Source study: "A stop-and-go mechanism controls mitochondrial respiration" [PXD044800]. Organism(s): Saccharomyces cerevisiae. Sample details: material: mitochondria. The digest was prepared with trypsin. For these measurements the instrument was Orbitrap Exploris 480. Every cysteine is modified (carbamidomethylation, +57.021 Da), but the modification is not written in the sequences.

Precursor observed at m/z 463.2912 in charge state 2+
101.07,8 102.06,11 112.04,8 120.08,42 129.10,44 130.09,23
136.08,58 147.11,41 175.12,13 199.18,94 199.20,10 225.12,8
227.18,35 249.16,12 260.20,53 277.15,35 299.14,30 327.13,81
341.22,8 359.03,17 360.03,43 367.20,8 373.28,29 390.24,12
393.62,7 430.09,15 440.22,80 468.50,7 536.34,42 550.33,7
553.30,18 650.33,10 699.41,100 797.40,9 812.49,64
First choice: ILYYILK
Estimated confidence: fair, 70%
Other contenders: LLYYLLK [speculative, 30%]
What each peak is (best match):
101.07,8(?) 102.06,11(?) 112.04,8(?) 120.08,42(?) 129.10,44(y1-18) 130.09,23(y1-17)
136.08,58(Imm-Y) 147.11,41(y1) 175.12,13(?) 199.18,94(a2) 199.20,10(?) 225.12,8(?)
227.18,35(b2) 249.16,12(int(LY-28)) 260.20,53(y2) 277.15,35(int(LY)) 299.14,30(int(YY-28)) 327.13,81(int(YY))
341.22,8(?) 359.03,17(?) 360.03,43(?) 367.20,8(?) 373.28,29(y3) 390.24,12(b3)
393.62,7(?) 430.09,15(?) 440.22,80(int(LYY)) 468.50,7(?) 536.34,42(y4) 550.33,7(?)
553.30,18(b4) 650.33,10(?) 699.41,100(y5) 797.40,9(?) 812.49,64(y6)